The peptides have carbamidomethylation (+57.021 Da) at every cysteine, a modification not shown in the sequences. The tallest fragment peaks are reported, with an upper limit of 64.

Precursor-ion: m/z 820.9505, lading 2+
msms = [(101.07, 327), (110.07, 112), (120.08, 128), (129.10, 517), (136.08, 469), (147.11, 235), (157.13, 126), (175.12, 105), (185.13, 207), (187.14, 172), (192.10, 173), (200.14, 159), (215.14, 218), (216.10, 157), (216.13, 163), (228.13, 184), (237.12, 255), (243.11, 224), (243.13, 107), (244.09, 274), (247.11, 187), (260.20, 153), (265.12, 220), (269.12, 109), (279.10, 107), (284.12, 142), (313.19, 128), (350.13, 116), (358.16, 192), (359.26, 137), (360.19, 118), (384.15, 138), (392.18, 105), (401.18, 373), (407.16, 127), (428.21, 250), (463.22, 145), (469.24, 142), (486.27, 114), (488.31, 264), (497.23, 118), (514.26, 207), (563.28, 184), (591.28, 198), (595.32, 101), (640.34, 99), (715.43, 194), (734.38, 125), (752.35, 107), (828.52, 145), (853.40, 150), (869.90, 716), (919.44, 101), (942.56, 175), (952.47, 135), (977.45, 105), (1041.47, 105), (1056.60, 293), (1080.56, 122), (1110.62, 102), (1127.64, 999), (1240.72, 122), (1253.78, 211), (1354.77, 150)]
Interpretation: ASQNIANNLNIEVIK - 99%
Calculated monoisotopic mass: 1639.8893 Da
Precursor error: -1.8 ppm
Intensity explained: 39%
Bonds covered: 11 of 14
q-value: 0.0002
Order not fixed by the main ion series: A1-Q3, N10-I11
Peak annotations:
101.07	imm Q
129.10	y1-H2O
147.11	y1
260.20	y2
269.12	b3-H2O
359.26	y3
384.15	b4-NH3
401.18	b4
486.27	a5
488.31	y4
497.23	b5-NH3
514.26	b5
715.43	y6
828.52	y7
942.56	y8
1056.60	y9
1110.62	y10-NH3
1127.64	y10
1240.72	y11
1354.77	y12

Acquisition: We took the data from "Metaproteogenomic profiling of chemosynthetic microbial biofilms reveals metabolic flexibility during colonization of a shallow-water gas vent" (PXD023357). Sample details: organism: microbial mat metagenome (Epsilon- and Gammaproteobacteria); material: filamentous microbial biofilm; setting: shallow-water marine gas vent, about 3 m depth; extract: total protein, Laemmli buffer and urea, in-gel trypsin digest; method: label-free nanoLC-MS/MS, C18, Q Exactive HF, data-dependent acquisition. The digesting enzyme was trypsin.